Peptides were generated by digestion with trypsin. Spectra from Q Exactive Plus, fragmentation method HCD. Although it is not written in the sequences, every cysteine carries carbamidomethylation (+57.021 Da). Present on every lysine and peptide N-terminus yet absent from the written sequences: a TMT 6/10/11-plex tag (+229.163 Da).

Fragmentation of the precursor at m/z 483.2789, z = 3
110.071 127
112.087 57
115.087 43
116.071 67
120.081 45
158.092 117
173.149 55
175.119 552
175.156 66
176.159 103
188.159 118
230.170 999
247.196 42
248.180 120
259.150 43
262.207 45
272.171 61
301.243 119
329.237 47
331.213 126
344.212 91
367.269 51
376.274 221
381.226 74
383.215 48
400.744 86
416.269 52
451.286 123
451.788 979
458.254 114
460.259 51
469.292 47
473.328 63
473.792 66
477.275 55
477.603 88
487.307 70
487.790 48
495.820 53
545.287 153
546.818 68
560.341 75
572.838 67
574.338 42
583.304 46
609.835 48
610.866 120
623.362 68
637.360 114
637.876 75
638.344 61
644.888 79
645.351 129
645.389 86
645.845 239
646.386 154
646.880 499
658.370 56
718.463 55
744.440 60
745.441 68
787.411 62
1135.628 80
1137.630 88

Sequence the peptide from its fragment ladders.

Precursor record: m/z 483.2789 | charge 3+ | neutral mass 1446.815 Da.

In the b series, reading runs from the N-terminus and begins at a proton (1.007):
b1 344.212: +343.205 = N with the terminal +229.16
b2 458.254: +114.042 = N
b3 545.287: +87.033 = S
b4 658.370: +113.083 = L/I
b5 787.411: +129.041 = E
What remains between the final b ion and the whole peptide (MH+, less water)? 642.40 = an unresolved gap

So far the sequence reads NNSLE(642.40 Da), with masses in place of the unread parts. Read L as L or I.

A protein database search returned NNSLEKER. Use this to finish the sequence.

- K(+229.16)ER: calculated 642.402, observed 642.40
Whole peptide: calculated 1446.820 Da, measured 1446.815.

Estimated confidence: secure, 99%
Fragment matches: y1 (175.12); y3++ (331.21); b1 (344.21); b2 (458.25); b3 (545.29); b4 (658.37); b5 (787.41); b6++ (572.84); b7++ (637.36); y1-NH3 (158.09); p-H2O+++ (477.28); p-NH3+++ (477.60); R-NH3 immonium (112.09); tag ion (230.17)